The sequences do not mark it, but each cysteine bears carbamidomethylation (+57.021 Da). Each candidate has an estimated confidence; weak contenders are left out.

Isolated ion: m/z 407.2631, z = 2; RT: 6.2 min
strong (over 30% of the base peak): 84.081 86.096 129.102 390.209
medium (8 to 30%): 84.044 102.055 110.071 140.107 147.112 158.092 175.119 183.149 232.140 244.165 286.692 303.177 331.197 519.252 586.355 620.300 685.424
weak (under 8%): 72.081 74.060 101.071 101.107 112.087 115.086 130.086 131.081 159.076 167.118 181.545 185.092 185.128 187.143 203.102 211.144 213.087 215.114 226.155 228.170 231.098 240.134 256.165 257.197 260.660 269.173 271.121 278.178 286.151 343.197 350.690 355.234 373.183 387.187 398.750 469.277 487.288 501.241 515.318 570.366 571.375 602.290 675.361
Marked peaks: 147.112 = y1 +K, 244.165 = y2 +P, 331.197 = y3 +S, 515.318 = y4 +K(prop), 586.355 = y5 +A, 685.424 = y6 +V, 228.170 = b2 +KV, 129.102 = y1-H2O, 130.086 = y1-NH3, 226.155 = y2-H2O, 211.144 = b2-NH3, 101.107 = a1, 398.750 = prec-NH3^2, 72.081 = imm V, 84.081 = imm K-NH3
Best candidate: KVAK(prop)SPK
Estimated confidence: 90%
Modified residues: propionylation on K4
Matched intensity: 44%
Backbone bonds with an ion: 6 of 6
Residues whose order the peaks leave open: none

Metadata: Species in the dataset: Escherichia coli and Homo sapiens. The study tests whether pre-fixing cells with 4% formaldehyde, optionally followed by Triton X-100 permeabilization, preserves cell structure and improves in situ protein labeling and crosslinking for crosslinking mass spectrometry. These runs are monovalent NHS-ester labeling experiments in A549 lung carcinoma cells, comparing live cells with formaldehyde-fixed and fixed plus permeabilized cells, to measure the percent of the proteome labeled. Sample conditions: strain: A549; material: cells; treatment: 4% formaldehyde fixation; dose: 1 mM labeling reagent; time: 30 min labeling; medium: Ham's F-12K with 10% FBS. Proteins were cut into peptides with trypsin. Which instrument and fragmentation? Orbitrap Eclipse and HCD.